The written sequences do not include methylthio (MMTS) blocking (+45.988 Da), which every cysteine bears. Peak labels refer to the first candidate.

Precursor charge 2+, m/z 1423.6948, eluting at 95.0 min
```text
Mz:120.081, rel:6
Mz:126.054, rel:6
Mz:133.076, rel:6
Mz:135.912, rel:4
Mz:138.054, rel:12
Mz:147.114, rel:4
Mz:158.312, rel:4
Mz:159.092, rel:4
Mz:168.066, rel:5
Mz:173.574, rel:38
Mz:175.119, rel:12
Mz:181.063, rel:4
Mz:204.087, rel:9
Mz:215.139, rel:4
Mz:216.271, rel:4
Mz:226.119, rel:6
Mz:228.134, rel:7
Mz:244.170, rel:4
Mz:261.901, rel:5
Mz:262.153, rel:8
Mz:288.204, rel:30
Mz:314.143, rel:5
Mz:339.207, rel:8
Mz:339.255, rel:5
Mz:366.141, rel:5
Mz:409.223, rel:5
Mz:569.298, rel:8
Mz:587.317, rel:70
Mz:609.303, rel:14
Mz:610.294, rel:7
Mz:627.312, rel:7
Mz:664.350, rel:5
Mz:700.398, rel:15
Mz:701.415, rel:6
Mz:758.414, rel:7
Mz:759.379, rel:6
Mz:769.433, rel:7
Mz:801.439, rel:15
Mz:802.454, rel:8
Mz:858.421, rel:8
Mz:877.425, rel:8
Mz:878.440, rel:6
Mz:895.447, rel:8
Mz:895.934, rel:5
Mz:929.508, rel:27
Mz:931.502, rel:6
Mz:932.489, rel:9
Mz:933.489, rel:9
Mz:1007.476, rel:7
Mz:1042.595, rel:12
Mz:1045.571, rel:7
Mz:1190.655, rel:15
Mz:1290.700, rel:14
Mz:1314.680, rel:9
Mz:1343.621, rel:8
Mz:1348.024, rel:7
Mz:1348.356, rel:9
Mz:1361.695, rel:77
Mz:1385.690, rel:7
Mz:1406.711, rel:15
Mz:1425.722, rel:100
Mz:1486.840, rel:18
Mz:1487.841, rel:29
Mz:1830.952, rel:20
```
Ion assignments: y1 (175.12); y2 (288.20); y5 (587.32); y6 (700.40); y7 (801.44); y8 (929.51); y9 (1042.60); y11 (1290.70); y13 (1486.84); b6 (627.31); y5-H2O (569.30); y15-NH3++ (858.42); b6-H2O (609.30); b6-NH3 (610.29); a2 (215.14); imm. F (120.08); y13 isotope (1487.84)
Possible sequences:
#1 ELAQNASSDTPMDPVTFIQTLPSDLR (0.90)
Molecular formula: C122H196N32O44S; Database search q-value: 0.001; Protein's organism: Mus musculus; Observed mass: 2845.375 Da; Stretches of unproven order: E1-A6, S7-D13, P14-V15, T16-F17, P22-D24

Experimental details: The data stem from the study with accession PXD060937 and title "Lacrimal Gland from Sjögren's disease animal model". The sample was sourced from Mus musculus. The sample: material: lacrimal gland; strain: BALB/c; health: healthy control; time: 38 weeks of age; extract: urea lysate, S-Trap tryptic digest. The protease used was trypsin. MS/MS on Orbitrap Fusion ETD, fragmentation by HCD.